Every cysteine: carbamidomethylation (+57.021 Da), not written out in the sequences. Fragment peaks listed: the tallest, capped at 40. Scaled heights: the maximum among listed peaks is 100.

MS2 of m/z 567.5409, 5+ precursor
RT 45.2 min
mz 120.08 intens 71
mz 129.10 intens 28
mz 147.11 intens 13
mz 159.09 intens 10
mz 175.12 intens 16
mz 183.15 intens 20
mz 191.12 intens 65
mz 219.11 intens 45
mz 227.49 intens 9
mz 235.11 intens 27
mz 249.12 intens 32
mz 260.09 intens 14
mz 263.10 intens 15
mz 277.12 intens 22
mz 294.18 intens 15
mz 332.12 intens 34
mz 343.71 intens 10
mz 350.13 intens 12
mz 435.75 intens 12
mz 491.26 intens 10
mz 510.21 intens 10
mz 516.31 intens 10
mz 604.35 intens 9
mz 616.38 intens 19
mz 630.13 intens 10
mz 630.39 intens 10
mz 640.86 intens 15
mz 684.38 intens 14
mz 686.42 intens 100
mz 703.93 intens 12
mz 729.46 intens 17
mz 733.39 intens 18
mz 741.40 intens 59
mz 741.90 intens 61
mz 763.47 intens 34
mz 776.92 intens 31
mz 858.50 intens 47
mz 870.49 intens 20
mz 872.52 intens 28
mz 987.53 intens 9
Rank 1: AFVPLKGGSDTLIKPVLVKPEGVLVEK
Posterior probability: 0.60
Fragment matches:
mz,ion
120.08,imm. F
129.10,y1-H2O
147.11,y1
191.12,a2
219.11,b2
260.09,internal GSD
435.75,y8^2+
703.93,y13^2+
870.49,y8
872.52,y25^3+

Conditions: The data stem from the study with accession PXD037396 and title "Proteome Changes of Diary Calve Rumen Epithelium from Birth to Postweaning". Taxonomy: Bos taurus. The sample: strain: Holstein; material: rumen epithelium. Protease for the digest: trypsin. MS instrument: Q Exactive HF | fragmentation: HCD.